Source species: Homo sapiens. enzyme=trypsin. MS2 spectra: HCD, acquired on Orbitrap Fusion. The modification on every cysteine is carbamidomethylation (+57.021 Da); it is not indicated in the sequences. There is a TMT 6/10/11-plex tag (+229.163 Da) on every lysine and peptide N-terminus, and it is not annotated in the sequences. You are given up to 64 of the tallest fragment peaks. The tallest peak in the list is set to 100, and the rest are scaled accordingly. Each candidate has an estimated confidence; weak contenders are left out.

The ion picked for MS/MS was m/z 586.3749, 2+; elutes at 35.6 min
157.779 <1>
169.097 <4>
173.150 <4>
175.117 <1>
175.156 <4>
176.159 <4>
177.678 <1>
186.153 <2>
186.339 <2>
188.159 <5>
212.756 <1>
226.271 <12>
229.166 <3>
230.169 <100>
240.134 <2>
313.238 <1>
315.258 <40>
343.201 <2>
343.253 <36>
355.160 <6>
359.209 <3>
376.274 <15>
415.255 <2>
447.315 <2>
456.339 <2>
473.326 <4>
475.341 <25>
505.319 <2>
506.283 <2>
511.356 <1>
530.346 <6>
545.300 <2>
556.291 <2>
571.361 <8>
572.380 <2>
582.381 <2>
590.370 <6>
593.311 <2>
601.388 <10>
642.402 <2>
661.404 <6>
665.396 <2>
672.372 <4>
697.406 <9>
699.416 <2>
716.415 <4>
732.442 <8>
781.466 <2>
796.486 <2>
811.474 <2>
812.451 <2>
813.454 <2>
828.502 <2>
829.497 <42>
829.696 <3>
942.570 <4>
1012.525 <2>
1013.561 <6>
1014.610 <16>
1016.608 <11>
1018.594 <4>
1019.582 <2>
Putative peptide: IIDAGPK
Match confidence: 0.90
Modifications: only the fixed ones; Elemental formula: C48[13C]8H96N10[15N]2O14; Precursor mass error: -2.2 ppm; Matched intensity: 59%; Bond coverage: 6 of 6; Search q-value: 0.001; Order not fixed by the main ion series: none
Labelled peaks:
157.779 <1> = unassigned
169.097 <4> = unassigned
173.150 <4> = unassigned
175.117 <1> = unassigned
175.156 <4> = unassigned
176.159 <4> = unassigned
177.678 <1> = unassigned
186.153 <2> = unassigned
186.339 <2> = unassigned
188.159 <5> = unassigned
212.756 <1> = unassigned
226.271 <12> = unassigned
229.166 <3> = unassigned
230.169 <100> = tag ion
240.134 <2> = unassigned
313.238 <1> = unassigned
315.258 <40> = a1
343.201 <2> = unassigned
343.253 <36> = b1
355.160 <6> = unassigned
359.209 <3> = unassigned
376.274 <15> = y1
415.255 <2> = y6++
447.315 <2> = unassigned
456.339 <2> = b2
473.326 <4> = y2
475.341 <25> = unassigned
505.319 <2> = unassigned
506.283 <2> = unassigned
511.356 <1> = unassigned
530.346 <6> = y3
545.300 <2> = unassigned
556.291 <2> = unassigned
571.361 <8> = b3
572.380 <2> = unassigned
582.381 <2> = unassigned
590.370 <6> = unassigned
593.311 <2> = unassigned
601.388 <10> = y4
642.402 <2> = b4
661.404 <6> = unassigned
665.396 <2> = unassigned
672.372 <4> = unassigned
697.406 <9> = unassigned
699.416 <2> = b5
716.415 <4> = y5
732.442 <8> = unassigned
781.466 <2> = unassigned
796.486 <2> = b6
811.474 <2> = y6-H2O
812.451 <2> = unassigned
813.454 <2> = unassigned
828.502 <2> = unassigned
829.497 <42> = y6
829.696 <3> = unassigned
942.570 <4> = unassigned
1012.525 <2> = unassigned
1013.561 <6> = unassigned
1014.610 <16> = unassigned
1016.608 <11> = unassigned
1018.594 <4> = unassigned
1019.582 <2> = unassigned
Probable second peptide in the scan: LPAADVK (2+), giving y2 475.341, b4 582.381, y3 590.370, y4 661.404, b5 697.406, y5 732.442